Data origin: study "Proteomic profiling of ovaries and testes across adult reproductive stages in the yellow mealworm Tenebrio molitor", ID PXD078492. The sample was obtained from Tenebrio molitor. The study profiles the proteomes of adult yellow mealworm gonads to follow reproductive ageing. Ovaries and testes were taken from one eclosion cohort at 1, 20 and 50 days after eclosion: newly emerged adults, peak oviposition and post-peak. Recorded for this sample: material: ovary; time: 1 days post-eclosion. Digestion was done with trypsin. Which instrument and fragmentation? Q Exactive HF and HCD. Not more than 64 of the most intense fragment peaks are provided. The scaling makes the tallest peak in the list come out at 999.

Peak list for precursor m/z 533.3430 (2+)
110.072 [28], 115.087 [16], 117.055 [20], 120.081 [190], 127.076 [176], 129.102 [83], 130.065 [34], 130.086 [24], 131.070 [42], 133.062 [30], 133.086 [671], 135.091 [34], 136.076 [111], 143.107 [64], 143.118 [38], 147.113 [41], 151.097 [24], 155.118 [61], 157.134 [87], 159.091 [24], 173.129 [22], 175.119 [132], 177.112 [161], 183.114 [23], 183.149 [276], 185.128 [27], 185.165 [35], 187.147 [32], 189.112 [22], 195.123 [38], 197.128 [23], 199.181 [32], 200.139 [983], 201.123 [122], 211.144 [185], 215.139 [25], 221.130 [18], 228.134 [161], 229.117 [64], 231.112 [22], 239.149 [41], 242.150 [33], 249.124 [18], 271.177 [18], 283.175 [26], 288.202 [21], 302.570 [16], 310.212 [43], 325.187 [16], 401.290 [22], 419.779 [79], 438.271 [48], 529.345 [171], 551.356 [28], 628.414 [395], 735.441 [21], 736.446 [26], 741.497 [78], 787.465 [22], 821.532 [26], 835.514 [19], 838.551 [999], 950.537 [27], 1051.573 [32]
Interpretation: [+57.0215]-GLPIVGAILR [moderate, 70%]
Assignments:
110.072 [28] ?, 115.087 [16] ?, 117.055 [20] ?, 120.081 [190] ?, 127.076 [176] ?, 129.102 [83] ?, 130.065 [34] ?, 130.086 [24] ?, 131.070 [42] ?, 133.062 [30] ?, 133.086 [671] ?, 135.091 [34] ?, 136.076 [111] ?, 143.107 [64] ?, 143.118 [38] ?, 147.113 [41] ?, 151.097 [24] ?, 155.118 [61] ?, 157.134 [87] AI-CO internal, 159.091 [24] ?, 173.129 [22] ?, 175.119 [132] y1+, 177.112 [161] ?, 183.114 [23] ?, 183.149 [276] LP-CO internal, 185.128 [27] AI internal, 185.165 [35] ?, 187.147 [32] ?, 189.112 [22] ?, 195.123 [38] ?, 197.128 [23] ?, 199.181 [32] ?, 200.139 [983] a2+, 201.123 [122] ?, 211.144 [185] LP internal, 215.139 [25] ?, 221.130 [18] ?, 228.134 [161] b2+, 229.117 [64] ?, 231.112 [22] ?, 239.149 [41] ?, 242.150 [33] GAI internal, 249.124 [18] ?, 271.177 [18] y2-NH3+, 283.175 [26] ?, 288.202 [21] y2+, 302.570 [16] ?, 310.212 [43] PIV internal, 325.187 [16] b3+, 401.290 [22] y3+, 419.779 [79] y8++, 438.271 [48] b4+, 529.345 [171] y5+, 551.356 [28] PIVGAI internal, 628.414 [395] y6+, 735.441 [21] ?, 736.446 [26] ?, 741.497 [78] y7+, 787.465 [22] ?, 821.532 [26] y8-NH3+, 835.514 [19] ?, 838.551 [999] y8+, 950.537 [27] ?, 1051.573 [32] ?